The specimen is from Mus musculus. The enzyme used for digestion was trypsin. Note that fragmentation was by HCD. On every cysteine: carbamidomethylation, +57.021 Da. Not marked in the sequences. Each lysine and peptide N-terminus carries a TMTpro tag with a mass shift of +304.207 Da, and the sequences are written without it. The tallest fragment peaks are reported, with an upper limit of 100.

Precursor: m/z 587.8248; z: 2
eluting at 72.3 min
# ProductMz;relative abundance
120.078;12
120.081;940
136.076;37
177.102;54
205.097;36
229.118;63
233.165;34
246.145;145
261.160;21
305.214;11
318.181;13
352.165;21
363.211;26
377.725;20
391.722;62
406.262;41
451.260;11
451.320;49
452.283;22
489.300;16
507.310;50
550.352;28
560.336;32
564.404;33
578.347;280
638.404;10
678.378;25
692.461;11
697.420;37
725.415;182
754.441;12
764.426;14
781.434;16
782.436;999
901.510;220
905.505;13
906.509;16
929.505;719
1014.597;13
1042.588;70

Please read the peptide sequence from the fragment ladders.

Precursor (2+) at m/z 587.8248: neutral mass 1173.635 Da.

Reading the b ions from the N-terminus, with a proton (1.007) as the start:
b1 406.262: +405.255 = T with the terminal +304.21
b2 507.310: +101.048 = T
b3 578.347: +71.037 = A
b4 725.415: +147.068 = F
b5 782.436: +57.021 = G
b6 929.505: +147.069 = F
b7 1042.588: +113.083 = L/I
MH+ minus water minus the last b ion: 114.04 = N

matched_peptide = TTAFGFLN; calculated_mass = 1173.635 Da. Telling L from I takes more than these masses.

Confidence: firm, 99%
Fragment annotation: 120.081 = immonium F | 177.102 = internal FG-28 | 205.097 = internal FG | 229.118 = y2-17 | 233.165 = internal FL-28 | 246.145 = y2 | 261.160 = internal FL | 305.214 = whole tag | 318.181 = internal GFL | 352.165 = internal FGF | 406.262 = b1 | 489.300 = b2-18 | 507.310 = b2 | 550.352 = a3 | 560.336 = b3-18 | 578.347 = b3 | 697.420 = a4 | 725.415 = b4 | 754.441 = a5 | 764.426 = b5-18 | 782.436 = b5 | 901.510 = a6 | 929.505 = b6 | 1014.597 = a7 | 1042.588 = b7